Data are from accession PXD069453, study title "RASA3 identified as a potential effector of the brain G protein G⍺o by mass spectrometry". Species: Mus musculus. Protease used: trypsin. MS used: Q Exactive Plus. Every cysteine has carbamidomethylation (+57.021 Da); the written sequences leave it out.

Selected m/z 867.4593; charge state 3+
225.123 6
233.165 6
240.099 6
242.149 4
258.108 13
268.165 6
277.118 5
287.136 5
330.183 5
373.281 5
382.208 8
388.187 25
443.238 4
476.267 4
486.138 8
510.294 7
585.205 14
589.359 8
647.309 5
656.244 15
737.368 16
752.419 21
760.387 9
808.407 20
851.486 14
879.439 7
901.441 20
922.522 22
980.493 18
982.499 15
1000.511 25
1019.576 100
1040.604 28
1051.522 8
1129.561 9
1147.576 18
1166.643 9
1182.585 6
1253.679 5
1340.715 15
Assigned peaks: 373.28 is y3 +LLK, 589.36 is y5 +SE, 752.42 is y6 +Y, 851.49 is y7 +V, 922.52 is y8 +A, 1019.58 is y9 +P, 510.29 is y9++, 1166.64 is y10 +F, 1253.68 is y11 +S, 1340.72 is y12 +S, 287.14 is b4, 901.44 is b10, 1000.51 is b11 +V, 1147.58 is b12 +F, 382.21 is b5-H2O, 982.50 is b11-H2O, 1129.56 is b12-H2O, 242.15 is int. GAL, 268.17 is int. PAV
Rank 1: GTGALSQSQAVFLSSFPAVYSELLK - high
Mods: none | Elemental formula: C119H186N28O37 | Monoisotopic mass: 2599.3534 Da | Precursor error: +1.0 ppm | Share of listed intensity explained: 58% | Bond coverage: 13 of 24 | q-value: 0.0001 | Protein: Dedicator of cytokinesis protein 4 (Dock4, P59764) | Protein positions: 752-776 | Precursor neutral mass: 2599.356 Da | Stretches of unproven order: G1-A4, L5-A10, S21-E22, L23-K25